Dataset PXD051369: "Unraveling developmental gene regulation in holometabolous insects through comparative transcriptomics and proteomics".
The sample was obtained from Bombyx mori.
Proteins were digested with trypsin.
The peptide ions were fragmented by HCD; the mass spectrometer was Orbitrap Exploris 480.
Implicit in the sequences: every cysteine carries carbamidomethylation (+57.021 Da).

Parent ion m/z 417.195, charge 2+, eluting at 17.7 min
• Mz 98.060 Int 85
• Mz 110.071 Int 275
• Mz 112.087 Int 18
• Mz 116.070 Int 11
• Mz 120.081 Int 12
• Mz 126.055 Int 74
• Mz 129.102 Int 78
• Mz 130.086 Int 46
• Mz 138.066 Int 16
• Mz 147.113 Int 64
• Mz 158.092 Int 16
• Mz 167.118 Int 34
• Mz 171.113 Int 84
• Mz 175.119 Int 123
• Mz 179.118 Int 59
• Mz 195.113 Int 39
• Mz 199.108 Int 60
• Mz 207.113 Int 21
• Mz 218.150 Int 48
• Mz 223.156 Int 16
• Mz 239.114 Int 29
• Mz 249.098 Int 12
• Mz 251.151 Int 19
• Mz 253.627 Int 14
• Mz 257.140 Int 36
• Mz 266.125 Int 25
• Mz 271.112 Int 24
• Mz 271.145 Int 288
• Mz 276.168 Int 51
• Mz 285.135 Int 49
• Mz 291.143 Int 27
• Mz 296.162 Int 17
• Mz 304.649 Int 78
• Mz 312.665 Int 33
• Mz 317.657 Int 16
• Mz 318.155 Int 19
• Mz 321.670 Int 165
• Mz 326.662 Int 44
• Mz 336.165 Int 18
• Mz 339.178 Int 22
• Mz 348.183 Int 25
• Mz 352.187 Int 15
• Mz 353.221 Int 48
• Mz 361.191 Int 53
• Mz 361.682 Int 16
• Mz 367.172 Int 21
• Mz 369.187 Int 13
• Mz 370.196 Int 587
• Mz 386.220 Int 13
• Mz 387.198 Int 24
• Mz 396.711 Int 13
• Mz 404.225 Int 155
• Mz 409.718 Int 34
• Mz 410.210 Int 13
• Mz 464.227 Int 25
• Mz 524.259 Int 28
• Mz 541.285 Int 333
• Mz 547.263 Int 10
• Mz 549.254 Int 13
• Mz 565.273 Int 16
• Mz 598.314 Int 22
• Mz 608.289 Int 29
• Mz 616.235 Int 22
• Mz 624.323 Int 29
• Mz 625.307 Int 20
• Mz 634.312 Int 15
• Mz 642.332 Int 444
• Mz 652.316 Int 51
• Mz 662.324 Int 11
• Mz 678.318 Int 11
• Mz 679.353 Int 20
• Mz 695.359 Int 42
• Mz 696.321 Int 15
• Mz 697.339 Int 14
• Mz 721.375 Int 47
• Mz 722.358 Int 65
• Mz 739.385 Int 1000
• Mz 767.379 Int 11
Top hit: HFTDDAK [45%]
Measured neutral mass: 832.375 Da
What each peak is:
110.07: imm(H)
120.08: imm(F)
129.10: y1-H2O
130.09: y1-NH3
147.11: y1
218.15: y2
257.14: a2
266.13: y5-H2O++
285.14: b2
549.25: y5
616.24: b5
696.32: y6